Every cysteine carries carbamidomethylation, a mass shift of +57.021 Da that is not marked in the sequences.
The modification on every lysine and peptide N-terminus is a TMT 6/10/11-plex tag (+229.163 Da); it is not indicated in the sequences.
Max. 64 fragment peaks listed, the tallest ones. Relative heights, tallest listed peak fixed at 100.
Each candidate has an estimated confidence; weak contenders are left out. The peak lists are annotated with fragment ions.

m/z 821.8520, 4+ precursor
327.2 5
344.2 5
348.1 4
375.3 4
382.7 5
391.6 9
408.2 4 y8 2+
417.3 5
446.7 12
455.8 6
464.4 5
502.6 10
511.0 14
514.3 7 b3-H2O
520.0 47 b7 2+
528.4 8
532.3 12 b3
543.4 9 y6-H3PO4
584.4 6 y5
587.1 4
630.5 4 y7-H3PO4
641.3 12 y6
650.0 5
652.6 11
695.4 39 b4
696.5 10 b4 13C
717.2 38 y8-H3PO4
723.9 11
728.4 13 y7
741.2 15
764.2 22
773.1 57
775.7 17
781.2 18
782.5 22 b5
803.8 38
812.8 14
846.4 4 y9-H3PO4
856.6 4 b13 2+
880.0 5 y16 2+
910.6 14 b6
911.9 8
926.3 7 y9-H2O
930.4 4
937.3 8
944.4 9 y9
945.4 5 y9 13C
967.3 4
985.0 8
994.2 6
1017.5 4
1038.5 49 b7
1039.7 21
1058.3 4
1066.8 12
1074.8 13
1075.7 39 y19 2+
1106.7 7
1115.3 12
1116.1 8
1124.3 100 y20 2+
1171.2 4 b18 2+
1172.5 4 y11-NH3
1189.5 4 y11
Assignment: QSSYSQQPYNNQGQQQNMESSGS[+79.9663]QGGR
Reliability: fairly confident, 90%
Competing matches: QSSYSQQPYNNQGQQQNMESS[+79.9663]GSQGGR (doubtful, 5%)
Same sequence; the site is what is uncertain.
Mods: phosphorylation on S23 | Formula: C125[13C]4H200N42[15N]O54PS | Protein: TATA-binding protein-associated factor 2N (TAF15, Q92804) | Protein positions: 75-101 | Species: Homo sapiens | Neutral mass: 3283.379 Da | Residues whose order the peaks leave open: Q1-S3, Y9-N11, Q12-G13, N17-M18, S23-R27

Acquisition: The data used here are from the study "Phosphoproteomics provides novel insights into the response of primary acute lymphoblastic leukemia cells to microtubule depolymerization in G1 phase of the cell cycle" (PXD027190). Sample source (organism): Homo sapiens. Recorded for this sample: strain: ALL-5 primary acute lymphoblastic leukemia cells; material: cells (G1 phase, elutriated); health: acute lymphoblastic leukemia; medium: Iscove's Modified Dulbecco's Medium with supplements; extract: phosphopeptide enriched (TiO2 and Fe-NTA). Proteolytic enzyme: trypsin. Mass spectrometer used: Orbitrap Fusion Lumos. Fragment m/z values are accurate only to about 0.5.